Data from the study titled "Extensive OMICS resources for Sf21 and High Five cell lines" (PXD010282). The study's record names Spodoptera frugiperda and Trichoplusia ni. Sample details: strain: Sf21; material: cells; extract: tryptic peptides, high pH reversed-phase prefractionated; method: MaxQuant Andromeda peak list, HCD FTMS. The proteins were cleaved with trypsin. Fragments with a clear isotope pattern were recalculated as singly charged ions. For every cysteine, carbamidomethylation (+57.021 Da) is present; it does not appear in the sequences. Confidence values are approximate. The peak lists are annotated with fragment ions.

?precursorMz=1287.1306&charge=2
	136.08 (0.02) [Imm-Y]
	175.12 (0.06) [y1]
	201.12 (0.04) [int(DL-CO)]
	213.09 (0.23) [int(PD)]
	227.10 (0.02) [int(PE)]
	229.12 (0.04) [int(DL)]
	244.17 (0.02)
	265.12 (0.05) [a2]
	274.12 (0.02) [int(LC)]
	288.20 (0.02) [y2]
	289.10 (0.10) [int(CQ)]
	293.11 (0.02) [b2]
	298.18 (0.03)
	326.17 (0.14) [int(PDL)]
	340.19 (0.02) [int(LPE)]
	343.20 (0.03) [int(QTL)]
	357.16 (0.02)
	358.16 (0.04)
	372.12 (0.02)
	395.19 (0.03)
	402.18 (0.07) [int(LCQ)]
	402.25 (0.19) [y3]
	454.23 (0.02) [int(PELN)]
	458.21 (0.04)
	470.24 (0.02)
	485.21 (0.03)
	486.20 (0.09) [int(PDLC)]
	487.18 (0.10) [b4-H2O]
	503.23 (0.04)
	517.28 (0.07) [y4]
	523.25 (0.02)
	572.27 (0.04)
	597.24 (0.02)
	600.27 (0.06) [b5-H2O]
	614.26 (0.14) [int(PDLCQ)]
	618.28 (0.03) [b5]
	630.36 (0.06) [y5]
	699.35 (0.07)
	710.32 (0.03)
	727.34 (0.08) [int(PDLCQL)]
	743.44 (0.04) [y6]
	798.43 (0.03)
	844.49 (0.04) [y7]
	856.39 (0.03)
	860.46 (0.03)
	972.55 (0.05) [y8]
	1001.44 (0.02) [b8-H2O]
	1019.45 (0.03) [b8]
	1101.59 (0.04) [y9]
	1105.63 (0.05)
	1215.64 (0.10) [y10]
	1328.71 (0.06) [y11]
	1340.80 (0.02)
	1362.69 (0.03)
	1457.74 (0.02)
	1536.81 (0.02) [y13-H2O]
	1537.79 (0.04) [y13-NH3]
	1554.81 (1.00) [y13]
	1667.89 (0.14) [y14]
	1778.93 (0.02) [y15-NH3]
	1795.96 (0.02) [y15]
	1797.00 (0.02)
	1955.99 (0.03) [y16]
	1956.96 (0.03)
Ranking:
1. EYPDLCQLPELNEQTLLDNLR [99%]
Modified residues: only the fixed ones; Monoisotopic mass: 2572.2479 Da; Error: -0.5 ppm; Intensity explained: 82%; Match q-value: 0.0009